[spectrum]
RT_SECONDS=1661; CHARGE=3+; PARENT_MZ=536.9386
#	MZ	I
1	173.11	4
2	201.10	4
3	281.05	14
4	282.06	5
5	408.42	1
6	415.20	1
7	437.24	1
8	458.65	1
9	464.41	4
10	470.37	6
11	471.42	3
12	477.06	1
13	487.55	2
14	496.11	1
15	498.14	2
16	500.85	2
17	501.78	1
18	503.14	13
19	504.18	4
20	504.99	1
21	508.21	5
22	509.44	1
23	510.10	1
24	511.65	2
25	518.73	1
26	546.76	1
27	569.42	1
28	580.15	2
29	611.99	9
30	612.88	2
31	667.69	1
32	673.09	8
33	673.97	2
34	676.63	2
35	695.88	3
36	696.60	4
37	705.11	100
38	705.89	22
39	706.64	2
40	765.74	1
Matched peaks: 611.99 = y11(2+), 676.63 = y12(2+), 705.11 = y13(2+), 470.37 = y13(3+), 201.10 = b2, 695.88 = y13-18(2+), 173.11 = a2
Candidate peptides:
* SIGEM[+15.9949]TTSNLGKQAR (90%)
Chemical formula: C64H113N21O25S
Theoretical neutral mass: 1607.7937 Da
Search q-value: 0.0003
Protein: Winged helix-turn-helix transcriptional regulator (JK351_19885, A0A8T5CSR3)
Taxon: Haloferax volcanii
Precursor neutral mass: 1607.794 Da

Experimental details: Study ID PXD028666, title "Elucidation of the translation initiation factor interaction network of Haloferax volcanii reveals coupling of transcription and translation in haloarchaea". The sample was taken from Haloferax volcanii. Recorded for this sample: material: cytoplasmic extract, nickel affinity eluate; extract: His6-tag co-affinity isolation, tryptic digest. The proteins underwent trypsin digestion. Which instrument and fragmentation? LTQ Orbitrap Velos and CID. Fragment tolerance: 0.5 m/z.